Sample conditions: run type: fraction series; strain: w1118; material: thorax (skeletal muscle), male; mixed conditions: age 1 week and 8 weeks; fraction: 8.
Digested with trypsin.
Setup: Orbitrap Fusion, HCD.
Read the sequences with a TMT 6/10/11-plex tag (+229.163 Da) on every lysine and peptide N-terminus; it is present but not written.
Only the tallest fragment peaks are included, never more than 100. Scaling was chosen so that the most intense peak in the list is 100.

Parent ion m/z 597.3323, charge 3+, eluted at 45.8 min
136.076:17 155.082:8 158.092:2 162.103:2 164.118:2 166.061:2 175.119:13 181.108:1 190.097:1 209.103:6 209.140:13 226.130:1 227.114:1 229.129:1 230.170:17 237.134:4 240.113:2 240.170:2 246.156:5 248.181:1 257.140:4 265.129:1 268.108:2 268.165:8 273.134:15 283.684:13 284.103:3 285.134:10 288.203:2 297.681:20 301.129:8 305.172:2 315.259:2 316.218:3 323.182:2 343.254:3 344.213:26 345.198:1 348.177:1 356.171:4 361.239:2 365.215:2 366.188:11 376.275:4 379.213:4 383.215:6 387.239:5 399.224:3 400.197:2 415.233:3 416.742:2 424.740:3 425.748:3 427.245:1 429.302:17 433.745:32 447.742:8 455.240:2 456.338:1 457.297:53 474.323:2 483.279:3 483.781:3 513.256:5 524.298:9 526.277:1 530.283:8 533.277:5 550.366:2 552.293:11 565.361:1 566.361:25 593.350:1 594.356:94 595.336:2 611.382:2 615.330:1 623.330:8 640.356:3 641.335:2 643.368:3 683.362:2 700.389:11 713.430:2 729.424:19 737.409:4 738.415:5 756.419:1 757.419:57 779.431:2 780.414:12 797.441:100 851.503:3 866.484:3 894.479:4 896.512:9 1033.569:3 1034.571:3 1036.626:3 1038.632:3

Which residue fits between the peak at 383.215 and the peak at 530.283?
The separation is 147.068, consistent with phenylalanine (F) at residue mass 147.068.

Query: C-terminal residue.
Arginine [R].

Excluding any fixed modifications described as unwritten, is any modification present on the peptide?
None to report.

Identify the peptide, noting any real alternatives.
NLHYHVPGIFHAR
Posterior probability: 99%

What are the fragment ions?
Imm-Y 136.076 | int(PG) 155.082 | y1-NH3 158.092 | y1 175.119 | int(HA-CO) 181.108 | int(HA) 209.103 | int(HV-CO) 209.140 | y2-NH3 229.129 | intact tag 230.170 | int(HV) 237.134 | y2 246.156 | int(FH-CO) 257.140 | int(PGI) 268.165 | int(HY-CO) 273.134 | int(FH) 285.134 | b3²⁺ 297.681 | int(HY) 301.129 | a1 316.218 | b1 344.213 | int(FHA) 356.171 | y3-NH3 366.188 | b4²⁺ 379.213 | y3 383.215 | y7²⁺ 399.224 | int(YHV) 400.197 | int(PGIF) 415.233 | a2 429.302 | b5²⁺ 447.742 | int(GIFH) 455.240 | b2 457.297 | y4-NH3 513.256 | y4 530.283 | int(PGIFH) 552.293 | a3 566.361 | b3 594.356 | int(PGIFHA) 623.330 | y5 643.368 | y6-NH3 683.362 | y6 700.389 | a4 729.424 | b4 757.419 | y7-NH3 780.414 | y7 797.441 | a5 866.484 | b5 894.479 | y8 896.512 | y9 1033.569 | y9 13C 1034.571

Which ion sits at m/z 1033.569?
The peak at m/z 1033.569 is the ion y9, which here means the last 9 residues (HVPGIFHAR), charge 1+.